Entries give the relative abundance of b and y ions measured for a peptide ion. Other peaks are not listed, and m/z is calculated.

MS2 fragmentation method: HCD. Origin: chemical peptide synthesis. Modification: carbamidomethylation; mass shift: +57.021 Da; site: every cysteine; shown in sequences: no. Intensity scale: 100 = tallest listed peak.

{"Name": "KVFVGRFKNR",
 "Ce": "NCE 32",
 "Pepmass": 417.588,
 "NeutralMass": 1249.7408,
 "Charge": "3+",
 "peakList": [[175.119,26.1,"y1"],[228.171,1.2,"b2"],[289.162,1.8,"y2"],[360.717,2.0,"y5^2"],[417.257,17.7,"y3"],[438.762,9.4,"y7^2"],[512.296,100.0,"y8^2"],[561.830,91.7,"y9^2"],[564.325,5.4,"y4"],[720.426,1.1,"y5"],[834.498,2.3,"b7"]]}

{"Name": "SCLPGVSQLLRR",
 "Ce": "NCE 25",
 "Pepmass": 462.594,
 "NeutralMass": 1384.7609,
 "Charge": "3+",
 "peakList": [[175.119,0.8,"y1"],[248.070,18.1,"b2"],[361.154,3.5,"b3"],[386.743,0.4,"y6^2"],[436.277,0.2,"y7^2"],[444.304,0.1,"y3"],[464.788,2.5,"y8^2"],[513.314,100.0,"y9^2"],[569.856,41.2,"y10^2"],[614.297,0.1,"b6"],[649.872,2.8,"y11^2"],[772.479,0.1,"y6"]]}

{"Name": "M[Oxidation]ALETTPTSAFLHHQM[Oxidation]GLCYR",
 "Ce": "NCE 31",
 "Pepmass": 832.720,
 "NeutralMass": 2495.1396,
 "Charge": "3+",
 "peakList": [[175.119,6.3,"y1"],[219.080,56.5,"b2"],[332.164,50.9,"b3"],[461.206,10.1,"b4"],[540.739,4.4,"y8^2"],[739.345,10.4,"y11^2"],[815.354,4.4,"y6"],[818.380,5.9,"y13^2"],[868.903,12.6,"y14^2"],[917.430,100.0,"y15^2"],[943.412,6.5,"y7"],[967.954,22.2,"y16^2"],[1018.477,45.0,"y17^2"],[1019.471,5.0,"b10"],[1080.471,19.1,"y8"],[1082.999,42.7,"y18^2"],[1139.541,24.7,"y19^2"],[1217.530,18.1,"y9"]]}

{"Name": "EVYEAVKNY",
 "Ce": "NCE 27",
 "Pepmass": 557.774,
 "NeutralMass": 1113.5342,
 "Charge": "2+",
 "peakList": [[182.081,39.3,"y1"],[229.118,64.1,"b2"],[296.124,20.9,"y2"],[392.182,11.8,"b3"],[424.219,83.3,"y3"],[443.719,33.6,"y7^2"],[467.237,2.6,"b8^2"],[521.224,7.5,"b4"],[523.287,38.7,"y4"],[592.261,10.5,"b5"],[594.325,83.1,"y5"],[691.330,7.4,"b6"],[723.367,62.8,"y6"],[886.430,100.0,"y7"],[933.468,12.7,"b8"],[985.499,3.0,"y8"]]}

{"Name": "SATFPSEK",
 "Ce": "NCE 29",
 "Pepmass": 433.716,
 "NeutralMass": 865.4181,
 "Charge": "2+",
 "peakList": [[147.113,6.7,"y1"],[159.076,28.7,"b2"],[230.624,2.6,"y4^2"],[260.124,7.5,"b3"],[276.155,6.2,"y2"],[304.158,2.7,"y5^2"],[363.187,9.1,"y3"],[407.193,0.4,"b4"],[460.240,100.0,"y4"],[607.309,24.8,"y5"],[708.356,38.5,"y6"],[779.393,2.9,"y7"]]}

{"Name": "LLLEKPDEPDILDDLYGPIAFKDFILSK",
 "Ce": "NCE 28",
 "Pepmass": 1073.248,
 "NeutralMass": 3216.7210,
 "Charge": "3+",
 "peakList": [[147.113,17.2,"y1"],[227.175,100.0,"b2"],[234.145,50.6,"y2"],[340.259,34.6,"b3"],[347.229,38.8,"y3"],[460.313,9.2,"y4"],[469.302,33.6,"b4"],[534.808,5.7,"y9^2"],[575.803,20.6,"b10^2"],[597.397,10.8,"b5"],[607.381,19.0,"y5"],[632.345,21.3,"b11^2"],[639.876,44.8,"y11^2"],[668.387,57.4,"y12^2"],[688.887,4.6,"b12^2"],[722.408,24.5,"y6"],[746.401,6.5,"b13^2"],[749.919,32.3,"y13^2"],[803.914,30.1,"b14^2"],[806.461,8.6,"y14^2"],[809.477,8.9,"b7"],[850.503,17.5,"y7"],[860.456,4.5,"b15^2"],[863.974,9.3,"y15^2"],[921.488,3.4,"y16^2"],[938.519,28.2,"b8"],[978.030,2.4,"y17^2"],[997.572,27.3,"y8"],[1034.572,7.1,"y18^2"],[1035.572,5.1,"b9"],[1068.609,35.2,"y9"],[1140.612,15.9,"y20^2"],[1150.599,37.0,"b10"],[1181.693,5.6,"y10"],[1205.133,3.4,"y21^2"],[1263.683,27.4,"b11"],[1278.746,38.8,"y11"],[1306.181,7.1,"b23^2"],[1311.173,47.4,"y23^2"],[1335.767,69.5,"y12"],[1375.220,7.3,"y24^2"],[1376.767,8.1,"b12"],[1379.715,5.5,"b24^2"],[1436.257,3.1,"b25^2"],[1439.742,3.9,"y25^2"],[1491.794,5.0,"b13"],[1492.799,3.7,"b26^2"],[1498.830,27.4,"y13"],[1606.821,15.0,"b14"],[1611.915,5.1,"y14"],[1719.905,5.4,"b15"],[1726.941,4.2,"y15"],[1841.968,5.3,"y16"],[1882.968,3.9,"b16"],[1939.990,2.9,"b17"]]}

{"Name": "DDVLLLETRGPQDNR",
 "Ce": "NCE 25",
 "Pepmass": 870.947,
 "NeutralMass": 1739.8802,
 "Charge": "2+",
 "peakList": [[175.119,7.1,"y1"],[289.162,100.0,"y2"],[330.130,5.1,"b3"],[443.214,5.8,"b4"],[472.239,17.8,"y8^2"],[556.298,5.4,"b5"],[629.300,4.5,"y5"],[686.322,12.4,"y6"],[755.920,84.9,"y13^2"],[798.424,6.1,"b7"],[813.434,46.5,"y14^2"],[842.423,9.6,"y7"],[943.470,5.2,"y8"],[1337.706,4.0,"b12"],[1452.733,70.1,"b13"],[1566.776,4.6,"b14"]]}

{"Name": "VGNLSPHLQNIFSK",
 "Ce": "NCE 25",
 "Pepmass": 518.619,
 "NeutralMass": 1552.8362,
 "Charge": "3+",
 "peakList": [[147.113,7.6,"y1"],[157.097,13.8,"b2"],[234.145,3.8,"y2"],[271.140,8.9,"b3"],[381.213,4.7,"y3"],[493.775,12.3,"y8^2"],[542.301,22.2,"y9^2"],[585.817,21.8,"y10^2"],[608.340,2.2,"y5"],[642.359,10.5,"y11^2"],[699.380,36.3,"y12^2"],[727.891,100.0,"y13^2"],[736.399,2.5,"y6"],[849.483,3.5,"y7"],[1083.595,6.8,"y9"]]}

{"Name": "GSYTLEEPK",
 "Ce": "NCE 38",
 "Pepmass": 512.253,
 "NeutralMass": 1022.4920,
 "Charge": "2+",
 "peakList": [[145.061,6.2,"b2"],[147.113,11.0,"y1"],[244.166,100.0,"y2"],[308.124,1.1,"b3"],[308.171,0.8,"y5^2"],[358.695,0.2,"y6^2"],[373.208,5.8,"y3"],[409.172,1.7,"b4"],[502.251,12.5,"y4"],[522.256,0.1,"b5"],[615.335,16.8,"y5"],[716.383,20.3,"y6"],[879.446,2.4,"y7"]]}

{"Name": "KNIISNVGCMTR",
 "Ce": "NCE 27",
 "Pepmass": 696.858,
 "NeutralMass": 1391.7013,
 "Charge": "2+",
 "peakList": [[175.119,11.2,"y1"],[243.145,12.9,"b2"],[276.167,3.6,"y2"],[356.229,18.7,"b3"],[469.313,27.1,"b4"],[556.345,5.8,"b5"],[567.238,4.2,"y4"],[624.259,35.2,"y5"],[723.328,15.9,"y6"],[769.457,8.7,"b7"],[837.371,18.8,"y7"],[924.403,100.0,"y8"],[1037.487,69.2,"y9"],[1150.571,43.8,"y10"],[1218.597,4.4,"b11"],[1264.614,50.5,"y11"]]}

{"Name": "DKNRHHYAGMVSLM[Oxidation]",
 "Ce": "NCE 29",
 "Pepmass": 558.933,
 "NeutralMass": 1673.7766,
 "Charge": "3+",
 "peakList": [[166.053,100.0,"y1"],[279.137,19.8,"y2"],[366.169,3.7,"y3"],[394.699,2.9,"b6^2"],[476.231,6.0,"b7^2"],[511.749,5.9,"b8^2"],[514.273,0.7,"b4"],[540.260,7.2,"b9^2"],[605.780,27.6,"b10^2"],[655.315,38.6,"b11^2"],[698.831,57.4,"b12^2"],[755.373,47.1,"b13^2"],[788.391,2.2,"b6"],[951.454,1.2,"b7"]]}